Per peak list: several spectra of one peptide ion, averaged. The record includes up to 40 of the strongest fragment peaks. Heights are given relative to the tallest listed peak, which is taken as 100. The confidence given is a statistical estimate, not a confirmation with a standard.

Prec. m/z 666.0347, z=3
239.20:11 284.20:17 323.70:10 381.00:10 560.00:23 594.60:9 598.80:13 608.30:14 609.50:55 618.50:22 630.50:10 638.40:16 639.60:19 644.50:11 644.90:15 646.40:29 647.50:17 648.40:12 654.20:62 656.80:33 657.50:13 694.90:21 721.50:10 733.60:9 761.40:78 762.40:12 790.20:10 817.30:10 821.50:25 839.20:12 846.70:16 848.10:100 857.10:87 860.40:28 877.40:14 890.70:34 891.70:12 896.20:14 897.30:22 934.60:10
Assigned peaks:
ion	m/z
y5	646.40
y5++	323.70
y6	761.40
y7	860.40
y12++	638.40
y13++	694.90
y17++	857.10
b3	284.20
b7	608.30
b8	721.50
b10	877.40
b11	934.60
b14++	618.50
y17-H2O++	848.10
b13-H2O++ or y10++	560.00
b14-H2O++ or y11++	609.50
y6 M+1	762.40
Leading candidate: IAVPGGLIGVGTTVDPTLC(+57.02)R 0.99
Modified residues: carbamidomethylation on C19
Calculated monoisotopic mass: 1995.0823 Da
Intensity explained: 58%
Bond coverage: 8 of 19

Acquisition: Sample source (organism): Schizosaccharomyces pombe. The data were collected using CID fragmentation. MS2 resolution: low (0.5 m/z tolerance).